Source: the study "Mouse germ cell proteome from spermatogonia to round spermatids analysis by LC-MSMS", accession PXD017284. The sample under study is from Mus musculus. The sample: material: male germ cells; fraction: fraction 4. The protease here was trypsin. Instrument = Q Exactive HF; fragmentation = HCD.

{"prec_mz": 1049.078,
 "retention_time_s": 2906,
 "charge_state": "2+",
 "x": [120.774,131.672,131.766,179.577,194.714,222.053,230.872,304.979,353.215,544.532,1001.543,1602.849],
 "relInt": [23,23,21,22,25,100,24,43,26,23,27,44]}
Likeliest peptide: AAPLAAPPPAPAAPPAAAPPAGPR
Probability correct: 60%
Neutral mass: 2096.141 Da
What each peak is:
* 353.215 = b4
* 1001.543 = y11
* 1602.849 = y18